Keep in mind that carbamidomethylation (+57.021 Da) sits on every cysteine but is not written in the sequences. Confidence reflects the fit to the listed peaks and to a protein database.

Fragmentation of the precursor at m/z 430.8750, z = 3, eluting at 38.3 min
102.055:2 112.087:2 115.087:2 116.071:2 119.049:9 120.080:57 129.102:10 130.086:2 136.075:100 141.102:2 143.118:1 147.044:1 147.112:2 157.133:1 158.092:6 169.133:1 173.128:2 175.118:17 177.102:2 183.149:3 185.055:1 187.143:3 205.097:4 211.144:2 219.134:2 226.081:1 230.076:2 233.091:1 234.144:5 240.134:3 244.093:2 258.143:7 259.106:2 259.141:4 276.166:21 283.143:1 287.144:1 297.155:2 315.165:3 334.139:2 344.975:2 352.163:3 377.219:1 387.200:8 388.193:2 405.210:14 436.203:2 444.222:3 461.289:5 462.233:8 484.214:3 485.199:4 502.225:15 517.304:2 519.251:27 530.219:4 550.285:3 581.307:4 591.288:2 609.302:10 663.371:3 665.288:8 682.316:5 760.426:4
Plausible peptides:
#1 KEFGFYNETR, probability 0.99
Theoretical neutral mass: 1289.6041 Da | Error: -0.7 ppm | Explained intensity: 77% | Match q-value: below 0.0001 | From protein: Microcystin LR degradation protein MlrC (HMPREF9195_01394, A0AA87NPS9) | Neutral mass: 1289.603 Da | Order not shown by the fragments: K1-E2, N7-E8
Assigned peaks:
| m/z | ion |
|---|---|
| 102.055 | E immonium |
| 112.087 | R-NH3 immonium |
| 120.080 | F immonium |
| 136.075 | Y immonium |
| 158.092 | y1-NH3+ |
| 175.118 | y1+ |
| 177.102 | int FG-CO |
| 205.097 | int FG |
| 226.081 | int NE-H2O |
| 240.134 | b2-H2O+ |
| 244.093 | int NE |
| 258.143 | b2+ |
| 259.141 | y2-NH3+ |
| 276.166 | y2+ |
| 334.139 | int EFG |
| 352.163 | int FGF |
| 377.219 | a3+ |
| 387.200 | b3-H2O+ |
| 405.210 | b3+ |
| 444.222 | b4-H2O+ |
| 462.233 | b4+ |
| 502.225 | y4-NH3+ |
| 519.251 | y4+ |
| 581.307 | a5+ |
| 591.288 | b5-H2O+ |
| 609.302 | b5+ |
| 665.288 | y5-NH3+ |
| 682.316 | y5+ |

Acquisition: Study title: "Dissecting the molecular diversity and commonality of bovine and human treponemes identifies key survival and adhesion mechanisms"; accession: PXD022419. The sample: material: cell pellet. Peptides were generated by digestion with trypsin. The instrument in this experiment was Q Exactive.